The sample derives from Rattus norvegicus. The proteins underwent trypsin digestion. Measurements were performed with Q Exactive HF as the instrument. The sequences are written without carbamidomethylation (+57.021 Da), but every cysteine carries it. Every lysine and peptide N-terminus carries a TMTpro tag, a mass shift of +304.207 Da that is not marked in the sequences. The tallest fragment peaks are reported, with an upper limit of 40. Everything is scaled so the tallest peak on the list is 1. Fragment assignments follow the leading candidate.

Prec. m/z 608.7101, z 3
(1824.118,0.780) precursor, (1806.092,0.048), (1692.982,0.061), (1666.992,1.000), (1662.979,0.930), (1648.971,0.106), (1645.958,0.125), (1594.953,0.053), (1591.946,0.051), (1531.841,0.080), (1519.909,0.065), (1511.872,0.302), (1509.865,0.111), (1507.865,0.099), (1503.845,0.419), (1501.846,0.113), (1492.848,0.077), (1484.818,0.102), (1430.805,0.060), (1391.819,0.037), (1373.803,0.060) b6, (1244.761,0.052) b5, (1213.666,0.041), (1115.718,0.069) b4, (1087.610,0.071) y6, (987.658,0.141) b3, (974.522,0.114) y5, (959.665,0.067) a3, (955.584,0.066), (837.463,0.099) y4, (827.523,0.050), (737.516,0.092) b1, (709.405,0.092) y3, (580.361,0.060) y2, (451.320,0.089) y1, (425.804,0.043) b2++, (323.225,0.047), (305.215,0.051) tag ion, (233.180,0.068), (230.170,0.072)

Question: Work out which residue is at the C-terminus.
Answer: Residue: lysine (K).

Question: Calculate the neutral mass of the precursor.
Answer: Evaluating 3 × (m/z − 1.00728) gives 1823.108 Da.

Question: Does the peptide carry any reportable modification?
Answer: No, none.

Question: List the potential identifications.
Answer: KLHQEEK [0.99]